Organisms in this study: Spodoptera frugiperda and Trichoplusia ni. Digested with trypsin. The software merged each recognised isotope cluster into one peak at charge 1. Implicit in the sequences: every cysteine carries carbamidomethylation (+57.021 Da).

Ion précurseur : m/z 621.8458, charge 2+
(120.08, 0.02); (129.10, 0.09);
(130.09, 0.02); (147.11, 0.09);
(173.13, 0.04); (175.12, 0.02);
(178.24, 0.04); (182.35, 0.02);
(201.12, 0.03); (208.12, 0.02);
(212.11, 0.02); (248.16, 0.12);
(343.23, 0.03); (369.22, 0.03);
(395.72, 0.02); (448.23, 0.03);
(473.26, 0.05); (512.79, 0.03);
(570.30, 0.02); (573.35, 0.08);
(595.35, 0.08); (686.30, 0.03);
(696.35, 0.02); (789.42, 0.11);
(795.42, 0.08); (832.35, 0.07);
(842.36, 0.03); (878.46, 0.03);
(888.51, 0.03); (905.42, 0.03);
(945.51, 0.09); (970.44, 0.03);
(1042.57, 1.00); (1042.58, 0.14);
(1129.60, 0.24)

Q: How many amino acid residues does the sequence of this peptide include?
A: Residues: 12.

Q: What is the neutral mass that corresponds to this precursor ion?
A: (m/z − 1.00728) × 2 = 1241.677 Da.

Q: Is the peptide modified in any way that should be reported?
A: None.

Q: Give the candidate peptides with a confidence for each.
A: ISPGGHVTFVTK - confident, 99%

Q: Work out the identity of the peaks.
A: {"Imm-F": 120.08, "y1-H2O": 129.10, "y1-NH3": 130.09, "y1": 147.11, "a2": 173.13, "b2": 201.12, "y2": 248.16, "int. PGGHV": 448.23, "y9++": 473.26, "y10-H2O++": 512.79, "y5": 595.35, "b9-H2O": 878.46, "y8": 888.51, "y9": 945.51, "y10": 1042.57, "y11": 1129.60}